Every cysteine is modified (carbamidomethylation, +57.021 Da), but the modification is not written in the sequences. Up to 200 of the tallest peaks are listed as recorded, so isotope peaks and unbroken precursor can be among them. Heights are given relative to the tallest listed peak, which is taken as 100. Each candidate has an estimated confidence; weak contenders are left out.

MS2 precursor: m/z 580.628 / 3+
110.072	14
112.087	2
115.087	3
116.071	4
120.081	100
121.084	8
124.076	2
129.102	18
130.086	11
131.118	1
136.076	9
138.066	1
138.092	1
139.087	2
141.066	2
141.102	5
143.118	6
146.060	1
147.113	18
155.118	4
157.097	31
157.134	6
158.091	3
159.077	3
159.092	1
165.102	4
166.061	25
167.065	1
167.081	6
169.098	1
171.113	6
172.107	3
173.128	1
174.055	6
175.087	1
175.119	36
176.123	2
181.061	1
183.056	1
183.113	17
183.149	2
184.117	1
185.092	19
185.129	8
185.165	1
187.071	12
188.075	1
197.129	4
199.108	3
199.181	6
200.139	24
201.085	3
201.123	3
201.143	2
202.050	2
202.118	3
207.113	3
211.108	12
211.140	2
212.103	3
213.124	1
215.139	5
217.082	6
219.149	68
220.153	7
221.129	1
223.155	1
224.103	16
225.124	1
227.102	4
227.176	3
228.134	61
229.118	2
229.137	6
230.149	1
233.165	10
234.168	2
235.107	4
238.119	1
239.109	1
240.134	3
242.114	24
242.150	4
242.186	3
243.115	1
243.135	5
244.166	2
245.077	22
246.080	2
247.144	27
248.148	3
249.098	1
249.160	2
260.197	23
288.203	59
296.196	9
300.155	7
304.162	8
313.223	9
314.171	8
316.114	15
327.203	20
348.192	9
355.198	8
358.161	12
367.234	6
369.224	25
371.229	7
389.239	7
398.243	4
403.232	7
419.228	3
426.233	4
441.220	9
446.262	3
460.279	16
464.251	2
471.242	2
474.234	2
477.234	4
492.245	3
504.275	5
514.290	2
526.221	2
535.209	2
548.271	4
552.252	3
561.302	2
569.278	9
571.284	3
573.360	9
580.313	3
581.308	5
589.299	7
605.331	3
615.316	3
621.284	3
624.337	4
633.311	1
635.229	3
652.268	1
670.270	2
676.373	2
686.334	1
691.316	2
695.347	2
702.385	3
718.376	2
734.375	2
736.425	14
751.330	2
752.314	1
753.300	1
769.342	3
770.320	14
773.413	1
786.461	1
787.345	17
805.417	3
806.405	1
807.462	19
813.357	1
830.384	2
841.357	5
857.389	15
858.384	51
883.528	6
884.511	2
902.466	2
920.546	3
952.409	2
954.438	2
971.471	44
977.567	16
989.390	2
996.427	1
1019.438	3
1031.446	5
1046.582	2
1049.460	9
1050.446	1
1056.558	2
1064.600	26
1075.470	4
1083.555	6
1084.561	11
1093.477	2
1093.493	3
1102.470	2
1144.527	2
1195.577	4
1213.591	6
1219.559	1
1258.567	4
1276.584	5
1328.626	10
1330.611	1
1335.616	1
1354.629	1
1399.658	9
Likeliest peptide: INLADELLAW[Dioxidation]QHER
Probability correct: 0.90
Share of listed intensity explained: 28%; Cleavages seen: 12 of 13; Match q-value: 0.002; Stretches of unproven order: I1-N2
Annotated peaks:
Imm-H: 110.072
Imm-R-NH3: 112.087
y1-NH3+: 158.091
Imm-W: 159.092
y1+: 175.119
y1+ isotope: 176.123
a2+: 200.139
a2+ isotope: 201.143
b2-NH3+: 211.108
b2+: 228.134
b2+ isotope: 229.137
int. LAD: 300.155
y2+: 304.162
a3+: 313.223
int. ADE: 316.114
int. DEL: 358.161
y3+: 441.220
int. DELL: 471.242
y7-H2O++: 477.234
y4-NH3+: 552.252
y4+: 569.278
y5-H2O+: 769.342
y5-NH3+: 770.320
y5+: 787.345
y6-NH3+: 841.357
y6+: 858.384
y7-NH3+: 954.438
y7+: 971.471
y8+: 1084.561
y9-H2O+: 1195.577
y9+: 1213.591
y10+: 1328.626
y11+: 1399.658

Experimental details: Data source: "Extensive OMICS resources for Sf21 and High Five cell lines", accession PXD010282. Species listed for the study: Spodoptera frugiperda and Trichoplusia ni. Recorded for this sample: strain: Sf21; material: cells; extract: tryptic peptides, high pH reversed-phase prefractionated; method: MaxQuant Andromeda peak list, HCD FTMS. The digesting enzyme was trypsin. The software merged each recognised isotope cluster into one peak at charge 1.